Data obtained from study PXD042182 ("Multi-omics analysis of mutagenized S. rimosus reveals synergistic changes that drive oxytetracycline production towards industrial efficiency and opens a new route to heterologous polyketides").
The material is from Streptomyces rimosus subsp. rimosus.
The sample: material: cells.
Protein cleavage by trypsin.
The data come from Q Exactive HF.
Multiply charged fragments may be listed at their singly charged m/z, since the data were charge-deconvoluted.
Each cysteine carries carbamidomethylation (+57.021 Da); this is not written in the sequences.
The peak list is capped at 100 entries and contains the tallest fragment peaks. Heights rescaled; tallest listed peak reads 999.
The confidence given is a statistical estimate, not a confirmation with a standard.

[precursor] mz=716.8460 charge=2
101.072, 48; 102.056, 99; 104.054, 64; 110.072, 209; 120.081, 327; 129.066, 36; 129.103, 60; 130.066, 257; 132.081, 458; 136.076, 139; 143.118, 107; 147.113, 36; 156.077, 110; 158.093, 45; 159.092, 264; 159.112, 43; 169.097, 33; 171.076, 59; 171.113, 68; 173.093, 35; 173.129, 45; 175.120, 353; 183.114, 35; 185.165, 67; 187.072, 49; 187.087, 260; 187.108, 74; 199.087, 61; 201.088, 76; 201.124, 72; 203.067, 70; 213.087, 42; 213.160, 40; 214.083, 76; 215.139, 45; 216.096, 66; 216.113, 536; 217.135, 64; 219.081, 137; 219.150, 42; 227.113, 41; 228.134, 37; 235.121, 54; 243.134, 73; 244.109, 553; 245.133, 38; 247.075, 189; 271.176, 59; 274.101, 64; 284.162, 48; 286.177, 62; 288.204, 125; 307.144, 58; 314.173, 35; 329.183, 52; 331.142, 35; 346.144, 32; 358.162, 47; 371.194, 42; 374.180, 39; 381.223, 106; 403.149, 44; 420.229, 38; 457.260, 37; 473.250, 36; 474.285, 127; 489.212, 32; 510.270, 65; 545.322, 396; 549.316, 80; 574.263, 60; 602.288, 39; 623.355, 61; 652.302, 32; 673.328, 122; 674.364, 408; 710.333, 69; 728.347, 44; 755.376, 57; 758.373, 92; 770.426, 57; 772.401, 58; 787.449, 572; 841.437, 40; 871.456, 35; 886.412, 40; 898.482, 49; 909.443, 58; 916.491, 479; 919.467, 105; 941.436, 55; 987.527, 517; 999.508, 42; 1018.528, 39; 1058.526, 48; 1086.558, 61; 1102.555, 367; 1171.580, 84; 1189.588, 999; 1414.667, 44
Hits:
- GWSDAELEAWLR (0.99)
PTMs: none | Formula: C65H93N17O20 | Calculated mass: 1431.6783 Da | Precursor error: -0.6 ppm | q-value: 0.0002 | Protein match: Decarbamoylnovobiocin carbamoyltransferase (novN, A0ABY3YVV6) | Location: 345-356 | Observed mass: 1431.677 Da
Fragment matches: 175.120 -> y1 +R; 288.204 -> y2 +L; 474.285 -> y3 +W; 545.322 -> y4 +A; 674.364 -> y5 +E; 787.449 -> y6 +L; 916.491 -> y7 +E; 987.527 -> y8 +A; 1102.555 -> y9 +D; 1189.588 -> y10 +S; 244.109 -> b2 +GW; 331.142 -> b3 +S; 158.093 -> y1-NH3; 271.176 -> y2-NH3; 457.260 -> y3-NH3; 770.426 -> y6-NH3; 898.482 -> y7-H2O; 1171.580 -> y10-H2O; 216.113 -> a2; 173.093 -> AE-CO internal; 187.072 -> DA internal; 201.088 -> AE internal; 203.067 -> SD internal; 215.139 -> EL-CO internal; 243.134 -> EL internal; 314.173 -> AEL internal; 403.149 -> SDAE internal; 102.056 -> E immonium; 159.092 -> W immonium